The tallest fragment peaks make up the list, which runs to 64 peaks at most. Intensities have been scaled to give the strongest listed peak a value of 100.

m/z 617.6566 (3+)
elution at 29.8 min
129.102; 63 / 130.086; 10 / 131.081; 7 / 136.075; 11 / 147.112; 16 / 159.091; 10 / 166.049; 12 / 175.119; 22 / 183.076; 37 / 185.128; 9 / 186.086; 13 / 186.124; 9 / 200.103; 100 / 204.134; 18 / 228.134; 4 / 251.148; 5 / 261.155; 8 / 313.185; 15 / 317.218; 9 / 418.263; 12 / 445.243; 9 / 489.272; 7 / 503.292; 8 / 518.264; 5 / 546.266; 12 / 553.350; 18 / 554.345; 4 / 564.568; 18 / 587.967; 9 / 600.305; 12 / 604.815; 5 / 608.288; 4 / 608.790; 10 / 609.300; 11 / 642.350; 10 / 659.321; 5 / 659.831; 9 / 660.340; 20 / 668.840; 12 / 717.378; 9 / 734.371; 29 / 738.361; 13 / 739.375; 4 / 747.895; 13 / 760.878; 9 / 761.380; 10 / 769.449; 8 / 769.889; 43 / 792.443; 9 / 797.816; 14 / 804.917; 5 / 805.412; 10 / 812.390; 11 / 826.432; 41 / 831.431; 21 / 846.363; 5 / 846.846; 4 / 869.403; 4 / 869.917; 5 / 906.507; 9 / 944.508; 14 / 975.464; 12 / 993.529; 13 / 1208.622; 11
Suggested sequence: AQIAMQSQSHHTLTLGK (0.99)
Modifications: none
Chemical formula: C78H131N25O25S
Theoretical neutral mass: 1849.9469 Da
Backbone bonds with an ion: 12 of 16
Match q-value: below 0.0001
From protein: Septin (A0A7M7Q455)
Location: 402-418
Neutral mass: 1849.948 Da
Order not shown by the fragments: A1-Q2, S7-Q8, H11-L13
Fragment assignments: 147.112 = y1 | 204.134 = y2 | 317.218 = y3 | 418.263 = y4 | 769.449 = y7 | 906.507 = y8 | 993.529 = y9 | 1208.622 = y11 | 604.815 = y11++ | 668.840 = y12++ | 734.371 = y13++ | 769.889 = y14++ | 826.432 = y15++ | 200.103 = b2 | 313.185 = b3 | 129.102 = y1-H2O | 130.086 = y1-NH3 | 186.124 = y2-H2O | 445.243 = y8-NH3++ | 659.831 = y12-H2O++ | 660.340 = y12-NH3++ | 760.878 = y14-H2O++ | 761.380 = y14-NH3++ | 183.076 = b2-NH3 | 185.128 = int IA

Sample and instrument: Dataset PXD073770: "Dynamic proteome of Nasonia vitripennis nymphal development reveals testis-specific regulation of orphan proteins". Sample: Nasonia vitripennis. Tissues crushed in liquid nitrogen, lysed in PBS with 0.1% SDS and protease inhibitors; 15 µg short-run SDS-PAGE, single band in-gel reduced, alkylated, trypsin-digested; label-free nanoLC-MS/MS on Q Exactive HF. The protease used was trypsin. Analysis was carried out on Q Exactive HF.